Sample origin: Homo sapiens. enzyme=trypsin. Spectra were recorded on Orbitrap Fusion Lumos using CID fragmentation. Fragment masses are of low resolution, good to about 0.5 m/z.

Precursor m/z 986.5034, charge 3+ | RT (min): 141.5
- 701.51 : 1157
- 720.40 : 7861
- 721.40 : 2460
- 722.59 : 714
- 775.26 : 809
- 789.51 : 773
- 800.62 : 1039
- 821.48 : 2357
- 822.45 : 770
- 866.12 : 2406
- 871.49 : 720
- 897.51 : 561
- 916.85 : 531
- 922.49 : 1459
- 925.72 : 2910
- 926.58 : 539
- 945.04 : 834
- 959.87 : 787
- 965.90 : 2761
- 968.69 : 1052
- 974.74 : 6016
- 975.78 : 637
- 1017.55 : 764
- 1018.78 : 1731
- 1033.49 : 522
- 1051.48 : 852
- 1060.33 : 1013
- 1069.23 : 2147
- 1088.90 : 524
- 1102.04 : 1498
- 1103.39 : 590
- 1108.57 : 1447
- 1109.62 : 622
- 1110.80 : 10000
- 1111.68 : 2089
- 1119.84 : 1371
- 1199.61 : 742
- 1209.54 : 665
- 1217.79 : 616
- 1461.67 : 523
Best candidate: (tmt)-LFEAVDLSIDESSLTGETTPC(cam)SK(tmt), probability 90%
PTMs: a TMT 6/10/11-plex tag on the N-terminus, carbamidomethylation on C21 and a TMT 6/10/11-plex tag on K23
Formula: C122[13C]8H211N27[15N]2O46S
Theoretical neutral mass: 2956.4993 Da
Intensity explained: 68%
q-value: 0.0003
Source protein: Calcium-transporting ATPase type 2C member 1 (ATP2C1, P98194)
Measured neutral mass: 2956.488 Da
Explained peaks:
m/z 720.40: y_4
m/z 821.48: y_5
m/z 922.49: y_6
m/z 1051.48: y_7
m/z 1108.57: y_8
m/z 1209.54: y_9
m/z 789.51: b_5
m/z 1017.55: b_7
m/z 1217.79: b_9
m/z 1461.67: b_11
m/z 775.26: b_12++
m/z 925.72: b_15++
m/z 1069.23: b_18++
m/z 1119.84: b_19++
m/z 1033.49: y_7-H2O
m/z 1199.61: b_9-H2O
m/z 866.12: b_14-H2O++
m/z 945.04: b_16-H2O++
m/z 1060.33: b_18-H2O++
m/z 1110.80: b_19-H2O++
m/z 1018.78: b_17++ or y_17-H2O++
m/z 721.40: y_4 13C
m/z 822.45: y_5 13C
m/z 1109.62: y_8 13C